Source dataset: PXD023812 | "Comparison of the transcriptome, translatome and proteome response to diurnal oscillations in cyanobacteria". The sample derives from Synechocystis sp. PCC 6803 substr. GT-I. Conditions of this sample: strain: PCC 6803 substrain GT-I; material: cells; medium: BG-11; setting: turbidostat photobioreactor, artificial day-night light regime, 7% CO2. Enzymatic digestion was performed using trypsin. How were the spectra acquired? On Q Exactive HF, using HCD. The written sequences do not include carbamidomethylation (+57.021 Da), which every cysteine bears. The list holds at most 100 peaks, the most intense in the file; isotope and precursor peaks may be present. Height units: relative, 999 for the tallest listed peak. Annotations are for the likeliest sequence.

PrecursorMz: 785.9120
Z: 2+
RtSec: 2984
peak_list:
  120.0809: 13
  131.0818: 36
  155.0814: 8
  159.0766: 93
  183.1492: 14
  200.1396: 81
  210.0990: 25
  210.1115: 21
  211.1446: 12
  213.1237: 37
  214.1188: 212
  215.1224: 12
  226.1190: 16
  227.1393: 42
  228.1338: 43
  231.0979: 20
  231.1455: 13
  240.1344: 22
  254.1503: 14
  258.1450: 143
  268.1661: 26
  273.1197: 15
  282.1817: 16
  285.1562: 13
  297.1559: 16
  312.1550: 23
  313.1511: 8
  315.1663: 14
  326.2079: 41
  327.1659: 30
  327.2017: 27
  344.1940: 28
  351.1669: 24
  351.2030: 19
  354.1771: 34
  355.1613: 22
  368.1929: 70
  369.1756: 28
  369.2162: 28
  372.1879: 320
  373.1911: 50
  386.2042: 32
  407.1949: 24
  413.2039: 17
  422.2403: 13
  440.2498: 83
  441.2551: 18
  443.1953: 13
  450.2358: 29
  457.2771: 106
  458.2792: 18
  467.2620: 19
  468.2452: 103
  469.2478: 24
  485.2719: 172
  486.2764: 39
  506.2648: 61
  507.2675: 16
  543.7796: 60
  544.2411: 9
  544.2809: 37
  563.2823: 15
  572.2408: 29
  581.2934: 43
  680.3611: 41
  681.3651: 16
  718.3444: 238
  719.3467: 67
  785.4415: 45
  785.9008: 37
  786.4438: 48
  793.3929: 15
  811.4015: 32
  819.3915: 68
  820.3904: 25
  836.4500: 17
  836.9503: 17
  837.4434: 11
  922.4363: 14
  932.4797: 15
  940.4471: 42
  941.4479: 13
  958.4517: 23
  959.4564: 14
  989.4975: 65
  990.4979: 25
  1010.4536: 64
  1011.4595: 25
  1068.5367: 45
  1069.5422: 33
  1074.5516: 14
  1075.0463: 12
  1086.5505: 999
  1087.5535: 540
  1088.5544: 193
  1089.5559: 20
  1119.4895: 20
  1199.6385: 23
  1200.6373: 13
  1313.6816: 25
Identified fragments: y3 (407.1949), y4 (506.2648), y6 (718.3444), y7 (819.3915), y8 (932.4797), y9 (989.4975), y10 (1086.5505), y10(2+) (543.7796), y11 (1199.6385), y12 (1313.6816), b2 (159.0766), b3 (258.1450), b4 (372.1879), b5 (485.2719), y10-18 (1068.5367), b3-18 (240.1344), b4-18 (354.1771), b4-17 (355.1613), b5-18 (467.2620), b5-17 (468.2452), b9-17 (836.4500), a2 (131.0818), a4 (344.1940), a5 (457.2771), internal PG (155.0814), internal IP-28 (183.1492), internal NI-28 (200.1396), internal IP (211.1446), internal VN (214.1188), internal NI (228.1338), internal IPG (268.1661), internal AVN (285.1562), internal PDV (312.1550), internal VNI (327.2017), internal PGLT (369.2162), internal TPDV (413.2039), internal PDVM (443.1953), internal PDVME (572.2408), internal PGLTPD (581.2934), internal VN 13C (215.1224), b4 13C (373.1911), a5 13C (458.2792), b5-17 13C (469.2478), b5 13C (486.2764), y4 13C (507.2675), y10(2+) 13C (544.2809), y6 13C (719.3467), y7 13C (820.3904), y9 13C (990.4979), y10-18 13C (1069.5422), y10 13C (1087.5535), y10 13C2 (1088.5544), y10 13C3 (1089.5559), y11 13C (1200.6373)
Call: SAVNIPGLTPDVMEK
Confidence: 99%
Chemical formula: C68H115N17O23S | Theoretical neutral mass: 1569.8072 Da | Precursor error: +1.4 ppm | Backbone bonds with an ion: 10 of 14 | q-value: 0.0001 | From protein: D-3-phosphoglycerate dehydrogenase (serA, P73821) | Protein positions: 336-350 | Protein's organism: Synechocystis sp. | Order not fixed by the main ion series: S1-A2, P10-D11, M13-K15